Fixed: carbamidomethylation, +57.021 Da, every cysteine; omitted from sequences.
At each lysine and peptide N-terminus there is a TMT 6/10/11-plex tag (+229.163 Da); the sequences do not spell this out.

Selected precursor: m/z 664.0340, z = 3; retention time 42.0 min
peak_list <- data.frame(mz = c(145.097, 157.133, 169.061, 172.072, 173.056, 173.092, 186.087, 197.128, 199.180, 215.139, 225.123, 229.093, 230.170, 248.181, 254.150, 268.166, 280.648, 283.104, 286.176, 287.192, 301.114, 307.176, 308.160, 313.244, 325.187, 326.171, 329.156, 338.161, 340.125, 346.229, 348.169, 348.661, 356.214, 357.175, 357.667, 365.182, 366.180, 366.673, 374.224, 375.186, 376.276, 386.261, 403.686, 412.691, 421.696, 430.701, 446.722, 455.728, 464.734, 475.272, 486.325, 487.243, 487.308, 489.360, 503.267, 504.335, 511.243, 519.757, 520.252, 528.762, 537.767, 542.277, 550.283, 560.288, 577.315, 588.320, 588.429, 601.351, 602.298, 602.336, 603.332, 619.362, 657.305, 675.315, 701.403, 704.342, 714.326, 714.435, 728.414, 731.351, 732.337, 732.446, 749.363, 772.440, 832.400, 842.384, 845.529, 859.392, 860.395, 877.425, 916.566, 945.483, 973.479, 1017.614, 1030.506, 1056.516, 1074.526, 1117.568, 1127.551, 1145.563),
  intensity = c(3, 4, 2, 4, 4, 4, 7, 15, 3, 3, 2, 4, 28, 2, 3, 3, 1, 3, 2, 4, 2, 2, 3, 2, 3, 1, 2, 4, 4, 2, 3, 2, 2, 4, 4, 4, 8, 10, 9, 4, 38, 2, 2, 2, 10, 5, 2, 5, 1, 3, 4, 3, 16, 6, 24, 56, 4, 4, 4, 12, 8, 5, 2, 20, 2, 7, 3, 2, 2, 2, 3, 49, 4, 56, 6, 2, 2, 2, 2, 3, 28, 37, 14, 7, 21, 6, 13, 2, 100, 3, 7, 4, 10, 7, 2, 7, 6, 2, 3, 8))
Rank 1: GSEGDGQITAILDQK, 0.99
Mods: only the fixed ones
Molecular formula: C79[13C]8H146N20[15N]2O30
Mass error: +0.9 ppm
Share of listed intensity explained: 75%
Protein: Protein RUFY3 (Rufy3, Q5FVJ0)
Location: 250-264
Species: Rattus norvegicus
Ions assigned: 145.10: int TA-CO | 173.06: int GD | 173.09: int TA | 186.09: int GQ | 197.13: int IT-H2O | 215.14: int IT | 230.17: whole tag | 268.17: int ITA-H2O | 286.18: int ITA | 287.19: b1 | 301.11: int DGQ | 346.23: a2 | 356.21: b2-H2O | 357.18: int LDQ | 374.22: b2 | 376.28: y1 | 475.27: a3 | 486.33: y2-H2O | 487.31: y2-NH3 | 503.27: b3 | 504.34: y2 | 542.28: b4-H2O | 560.29: b4 | 601.35: y3-H2O | 602.34: y3-NH3 | 619.36: y3 | 657.31: b5-H2O | 675.32: b5 | 704.34: a6 | 714.33: b6-H2O | 714.44: y4-H2O | 732.34: b6 | 732.45: y4 | 832.40: a7 | 842.38: b7-H2O | 845.53: y5 | 860.40: b7 | 916.57: y6 | 945.48: a8 | 973.48: b8 | 1017.61: y7 | 1056.52: b9-H2O | 1074.53: b9 | 1117.57: a10 | 1127.55: b10-H2O | 1145.56: b10
Likely also present: ASAELALGENSEVLK (3+), giving 489.36: y2 | 588.32: b4 | 588.43: y3 | 701.40: b5 | 772.44: b6

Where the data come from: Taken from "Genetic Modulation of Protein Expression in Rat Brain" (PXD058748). The analysed material came from Rattus norvegicus. Enzyme: trypsin. Instrument = Orbitrap Fusion; fragmentation = HCD.